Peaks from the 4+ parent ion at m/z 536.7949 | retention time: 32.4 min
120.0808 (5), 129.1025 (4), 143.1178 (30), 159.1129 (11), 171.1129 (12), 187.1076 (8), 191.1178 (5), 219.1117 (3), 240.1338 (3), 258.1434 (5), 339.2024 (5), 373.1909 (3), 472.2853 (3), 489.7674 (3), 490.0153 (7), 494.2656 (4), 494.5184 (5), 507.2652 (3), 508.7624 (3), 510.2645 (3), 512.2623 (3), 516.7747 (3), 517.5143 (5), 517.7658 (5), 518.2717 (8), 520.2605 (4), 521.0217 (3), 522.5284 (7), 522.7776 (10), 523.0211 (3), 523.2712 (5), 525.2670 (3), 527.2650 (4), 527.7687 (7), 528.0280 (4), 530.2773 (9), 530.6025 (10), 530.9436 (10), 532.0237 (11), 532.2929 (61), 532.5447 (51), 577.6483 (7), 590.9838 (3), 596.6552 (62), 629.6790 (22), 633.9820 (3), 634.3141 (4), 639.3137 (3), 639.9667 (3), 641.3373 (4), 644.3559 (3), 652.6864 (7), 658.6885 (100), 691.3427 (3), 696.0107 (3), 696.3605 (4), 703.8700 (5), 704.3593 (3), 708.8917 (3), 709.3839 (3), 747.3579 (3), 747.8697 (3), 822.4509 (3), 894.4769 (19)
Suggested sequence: GLSVGSNLELHQQLHLRDK
Reliability: fairly confident
Mods: none | Chemical formula: C92H154N30O29 | Precursor error: +0.3 ppm | Cleavages seen: 6 of 18 | Precursor neutral mass: 2143.150 Da
Fragment ions: y_1-H2O+ = 129.1025; a_2+ = 143.1178; int. SV-CO = 159.1129; b_2+ = 171.1129; int. SV = 187.1076; b_3-H2O+ = 240.1338; b_3+ = 258.1434; b_4-H2O+ = 339.2024; y_17++++ = 494.2656; y_17++++ isotope = 494.5184; int. LHQQ = 507.2652; precursor-H2O++++ = 532.2929; precursor-NH3++++ = 532.5447; y_14+++ = 577.6483; y_15+++ = 596.6552; y_16+++ = 629.6790; y_17+++ = 658.6885; y_11++ = 708.8917; y_13++ = 822.4509; y_15++ = 894.4769

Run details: Sample conditions: run type: standard. Spectra were acquired by HCD fragmentation. Sample: chemically synthesised peptides.